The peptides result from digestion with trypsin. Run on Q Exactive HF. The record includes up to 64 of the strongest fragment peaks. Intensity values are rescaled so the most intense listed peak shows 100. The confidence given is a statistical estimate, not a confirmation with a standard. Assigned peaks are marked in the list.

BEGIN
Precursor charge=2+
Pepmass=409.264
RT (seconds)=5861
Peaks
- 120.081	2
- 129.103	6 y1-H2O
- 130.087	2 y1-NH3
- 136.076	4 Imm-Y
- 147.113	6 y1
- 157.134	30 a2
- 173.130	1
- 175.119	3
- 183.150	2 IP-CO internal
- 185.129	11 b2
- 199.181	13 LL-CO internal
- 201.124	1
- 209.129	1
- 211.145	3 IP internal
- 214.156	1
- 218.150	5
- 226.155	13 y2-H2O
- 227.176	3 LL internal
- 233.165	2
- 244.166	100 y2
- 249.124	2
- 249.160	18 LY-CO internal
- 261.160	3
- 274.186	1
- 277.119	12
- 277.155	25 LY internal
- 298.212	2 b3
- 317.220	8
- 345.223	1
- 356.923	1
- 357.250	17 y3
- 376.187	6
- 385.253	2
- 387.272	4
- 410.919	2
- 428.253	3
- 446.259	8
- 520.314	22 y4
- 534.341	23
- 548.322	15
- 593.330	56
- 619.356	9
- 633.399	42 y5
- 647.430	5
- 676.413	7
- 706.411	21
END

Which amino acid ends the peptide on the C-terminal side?
Residue: lysine (K).

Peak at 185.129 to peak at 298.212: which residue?
A gap of 113.083 fits leucine or isoleucine (L/I), residue mass 113.084.

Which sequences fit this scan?
ALLYIPK (prob. 99%)

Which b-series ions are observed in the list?
b2 and b3.

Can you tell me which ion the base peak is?
The signal at m/z 244.166 is annotated y2: the last 2 residues (PK), charge 1+.

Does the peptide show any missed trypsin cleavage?
No missed cleavages.

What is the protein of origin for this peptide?
Heat shock protein 90, putative (BN1205_104350, B9QJS4, Toxoplasma gondii), residues 402 to 408.